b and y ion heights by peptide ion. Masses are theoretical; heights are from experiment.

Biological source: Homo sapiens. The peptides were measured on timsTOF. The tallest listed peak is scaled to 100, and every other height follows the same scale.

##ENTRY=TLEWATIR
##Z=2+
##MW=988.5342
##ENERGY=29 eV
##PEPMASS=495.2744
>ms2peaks
215.139		10 [b2]
288.203		13 [y2]
344.182		12 [b3]
389.251		6 [y3]
460.288		14 [y4]
530.261		7 [b4]
601.298		11 [b5]
646.367		22 [y5]
702.346		7 [b6]
775.410		100 [y6]
888.494		7 [y7]

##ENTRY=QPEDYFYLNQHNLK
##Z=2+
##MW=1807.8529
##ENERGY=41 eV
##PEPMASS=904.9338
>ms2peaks
374.240		47 [y3]
639.357		49 [y5]
753.400		89 [y6]
866.484		51 [y7]
1176.616		100 [y9]
1339.679		42 [y10]

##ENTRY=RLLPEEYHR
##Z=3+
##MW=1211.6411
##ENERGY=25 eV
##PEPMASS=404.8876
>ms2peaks
270.192		10 [b2]
312.178		21 [y2]
383.277		100 [b3]
415.693		37 [y6^2+]
475.241		11 [y3]
480.329		16 [b4]
604.284		30 [y4]
609.372		22 [b5]
733.326		8 [y5]
830.379		12 [y6]

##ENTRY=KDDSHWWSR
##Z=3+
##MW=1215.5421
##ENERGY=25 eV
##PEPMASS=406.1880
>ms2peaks
244.129		16 [b2]
262.151		30 [y2]
292.127		28 [b5^2+]
386.188		32 [y5^2+]
429.704		28 [y6^2+]
446.188		16 [b4]
448.230		57 [y3]
478.206		58 [b7^2+]
487.217		65 [y7^2+]
544.731		63 [y8^2+]
583.247		14 [b5]
634.310		100 [y4]
769.326		18 [b6]
771.369		28 [y5]
858.401		13 [y6]

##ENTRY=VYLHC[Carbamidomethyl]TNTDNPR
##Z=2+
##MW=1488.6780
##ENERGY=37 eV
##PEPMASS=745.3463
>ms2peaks
263.139		46 [b2]
272.172		37 [y2]
376.223		32 [b3]
386.215		51 [y3]
501.242		38 [y4]
513.282		92 [b4]
602.289		48 [y5]
673.313		20 [b5]
716.332		78 [y6]
774.360		32 [b6]
817.380		100 [y7]
977.411		48 [y8]
989.451		31 [b8]
1104.478		70 [b9]
1114.469		34 [y9]
1218.521		34 [b10]
1227.553		25 [y10]

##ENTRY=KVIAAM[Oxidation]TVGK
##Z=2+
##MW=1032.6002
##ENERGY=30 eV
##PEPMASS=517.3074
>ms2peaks
204.134		29 [y2]
228.171		49 [b2]
341.255		23 [b3]
404.250		41 [y4]
412.292		100 [b4]
622.323		25 [y6]
630.364		30 [b6]
693.360		82 [y7]
731.412		18 [b7]
806.444		66 [y8]
830.480		34 [b8]
905.512		43 [y9]

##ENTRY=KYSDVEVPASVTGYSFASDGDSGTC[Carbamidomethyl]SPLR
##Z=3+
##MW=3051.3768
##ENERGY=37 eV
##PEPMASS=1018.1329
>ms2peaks
385.256		43 [y3]
472.288		24 [y4]
538.767		58 [b10^2+]
593.293		27 [b5]
626.267		78 [y12^2+]
632.318		35 [y5]
667.335		69 [b13^2+]
722.336		79 [b6]
733.366		38 [y6]
735.320		54 [y14^2+]
748.867		69 [b14^2+]
778.836		47 [y15^2+]
790.388		38 [y7]
792.383		78 [b15^2+]
821.404		36 [b7]
860.368		42 [y16^2+]
877.420		17 [y8]
901.436		59 [b17^2+]
918.457		18 [b8]
939.402		25 [y18^2+]
992.447		54 [y9]
1002.465		24 [b19^2+]
1030.976		48 [b20^2+]
1049.468		18 [y10]
1088.490		51 [b21^2+]
1116.497		100 [y22^2+]
1132.005		44 [b22^2+]
1164.495		38 [y11]
1166.031		45 [y23^2+]
1175.594		32 [b11]
1251.527		29 [y12]
1322.564		21 [y13]
1334.571		53 [b26^2+]
1469.633		39 [y14]
1556.665		22 [y15]

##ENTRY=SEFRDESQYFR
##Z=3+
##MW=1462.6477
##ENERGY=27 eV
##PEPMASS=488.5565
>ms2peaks
217.082		83 [b2]
322.187		34 [y2]
382.664		51 [b6^2+]
426.180		52 [b7^2+]
485.251		100 [y3]
520.251		45 [b4]
550.760		44 [y8^2+]
613.309		97 [y4]
624.294		91 [y9^2+]
635.278		44 [b5]
645.275		31 [b10^2+]
688.815		78 [y10^2+]
700.341		22 [y5]
764.321		35 [b6]
829.384		43 [y6]
851.353		18 [b7]
944.411		28 [y7]
979.412		47 [b8]

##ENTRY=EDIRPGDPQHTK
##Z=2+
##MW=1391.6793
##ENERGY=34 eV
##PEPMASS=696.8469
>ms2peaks
248.160		78 [y2]
358.161		66 [b3]
385.219		84 [y3]
610.331		78 [y5]
782.379		100 [y7]
783.363		43 [b7]
1008.474		53 [b9]
1246.581		32 [b11]

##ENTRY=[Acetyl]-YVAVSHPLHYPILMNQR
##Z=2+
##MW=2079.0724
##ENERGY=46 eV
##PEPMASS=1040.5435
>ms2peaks
303.178		100 [y2]
376.187		38 [b3]
475.255		73 [b4]
562.287		92 [b5]
661.345		91 [y5]
1518.800		29 [y12]
1605.832		79 [y13]

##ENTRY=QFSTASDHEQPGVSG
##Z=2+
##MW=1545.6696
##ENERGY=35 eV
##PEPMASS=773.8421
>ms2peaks
363.166		75 [b3]
416.214		100 [y5]
535.251		38 [b5]
544.273		42 [y6]
622.283		97 [b6]
673.315		87 [y7]
874.369		58 [b8]
925.401		33 [y9]
1003.412		27 [b9]
1012.433		48 [y10]
1131.470		32 [b10]
1184.518		80 [y12]
1271.550		25 [y13]
1285.544		19 [b12]

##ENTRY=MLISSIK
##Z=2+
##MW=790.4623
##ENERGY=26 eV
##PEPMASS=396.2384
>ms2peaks
260.197		32 [y2]
347.229		49 [y3]
434.261		39 [y4]
445.248		34 [b4]
547.345		100 [y5]
645.364		19 [b6]
660.429		34 [y6]

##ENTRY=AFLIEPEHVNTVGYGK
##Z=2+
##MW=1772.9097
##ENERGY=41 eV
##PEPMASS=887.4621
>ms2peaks
332.197		100 [b3]
367.198		54 [y3]
424.219		23 [y4]
445.281		35 [b4]
523.287		25 [y5]
574.324		32 [b5]
624.335		62 [y6]
671.376		46 [b6]
738.378		38 [y7]
837.446		35 [y8]
937.478		25 [b8]
1036.546		23 [b9]
1103.548		23 [y10]
1200.601		21 [y11]
1251.637		14 [b11]
1329.643		20 [y12]
1350.705		30 [b12]
1442.727		23 [y13]